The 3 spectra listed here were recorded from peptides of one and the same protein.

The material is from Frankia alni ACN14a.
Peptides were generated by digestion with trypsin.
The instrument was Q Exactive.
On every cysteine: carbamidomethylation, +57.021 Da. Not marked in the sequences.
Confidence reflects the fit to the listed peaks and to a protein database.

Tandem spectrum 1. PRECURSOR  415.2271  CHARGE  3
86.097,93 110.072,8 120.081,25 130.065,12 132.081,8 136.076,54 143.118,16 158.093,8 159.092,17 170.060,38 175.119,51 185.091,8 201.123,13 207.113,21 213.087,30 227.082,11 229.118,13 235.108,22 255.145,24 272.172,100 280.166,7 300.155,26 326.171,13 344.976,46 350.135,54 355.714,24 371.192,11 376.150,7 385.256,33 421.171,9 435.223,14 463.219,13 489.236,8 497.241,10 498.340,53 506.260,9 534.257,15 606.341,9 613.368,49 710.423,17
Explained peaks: 86.097 is imm(L/I) | 136.076 is imm(Y) | 158.093 is y1-NH3 | 175.119 is y1 | 185.091 is int PD-CO | 201.123 is int DL-CO | 207.113 is a2 | 213.087 is int PD | 229.118 is int DL | 235.108 is b2 | 255.145 is y2-NH3 | 272.172 is y2 | 300.155 is int ADL | 326.171 is int PDL | 350.135 is b3 | 355.714 is y6²⁺ | 371.192 is int ADLA | 385.256 is y3 | 435.223 is a4 | 463.219 is b4 | 498.340 is y4 | 506.260 is a5 | 534.257 is b5 | 613.368 is y5 | 710.423 is y6
Putative peptide: YADLAPDLIPR - 99%

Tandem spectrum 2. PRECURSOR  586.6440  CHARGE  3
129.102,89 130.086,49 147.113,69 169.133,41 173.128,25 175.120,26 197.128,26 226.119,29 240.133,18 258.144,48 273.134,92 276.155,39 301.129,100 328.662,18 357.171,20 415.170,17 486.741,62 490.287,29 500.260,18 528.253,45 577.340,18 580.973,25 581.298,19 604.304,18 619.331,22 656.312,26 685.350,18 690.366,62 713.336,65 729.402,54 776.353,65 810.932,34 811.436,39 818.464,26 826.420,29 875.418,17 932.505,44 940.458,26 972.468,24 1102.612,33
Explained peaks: 129.102 is y1-H2O | 130.086 is y1-NH3 | 147.113 is y1 | 258.144 is y2-H2O | 273.134 is a2 | 276.155 is y2 | 301.129 is b2 | 328.662 is b6²⁺ | 357.171 is b7²⁺ | 415.170 is b4 | 490.287 is y4 | 500.260 is a5 | 528.253 is b5 | 580.973 is prec-NH3³⁺ | 619.331 is y5 | 656.312 is b6 | 685.350 is b13²⁺ | 690.366 is y6 | 713.336 is b7 | 729.402 is y14²⁺ | 810.932 is y15²⁺ | 811.436 is y15²⁺ isotope | 818.464 is y7 | 826.420 is b8 | 932.505 is y8 | 940.458 is b9 | 1102.612 is y10
Putative peptide: HYGGLQGLNKAETLEK - 99%
Likely interfering peptide: SLPVGDGGEVSR, 2+, precursor 586.80. Ions: 175.120 is y1 | 604.304 is y6 | 776.353 is y8 | 875.418 is y9 | 972.468 is y10

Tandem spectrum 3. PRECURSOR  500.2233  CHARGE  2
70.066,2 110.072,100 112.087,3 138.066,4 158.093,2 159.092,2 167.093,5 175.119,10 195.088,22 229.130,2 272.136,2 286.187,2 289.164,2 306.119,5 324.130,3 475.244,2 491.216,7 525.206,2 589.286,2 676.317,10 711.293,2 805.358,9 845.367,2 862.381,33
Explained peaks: 110.072 is imm(H) | 112.087 is imm(R-NH3) | 158.093 is y1-NH3 | 159.092 is imm(W) | 167.093 is a2 | 175.119 is y1 | 195.088 is b2 | 272.136 is y2-NH3 | 289.164 is y2 | 306.119 is b3-H2O | 324.130 is b3 | 475.244 is y3 | 491.216 is prec-H2O²⁺ | 525.206 is b5 | 589.286 is y4 | 676.317 is y5 | 711.293 is b6 | 805.358 is y6 | 862.381 is y7
Putative peptide: HGESNWNR - 99%

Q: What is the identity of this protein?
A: 2,3-bisphosphoglycerate-dependent phosphoglycerate mutase (gpmA, Q0RS35).

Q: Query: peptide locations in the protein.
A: HGESNWNR (9-16), HYGGLQGLNKAETLEK (89-104), YADLAPDLIPR (136-146).

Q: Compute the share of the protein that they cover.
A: In residues: 35 of 244, or 14%.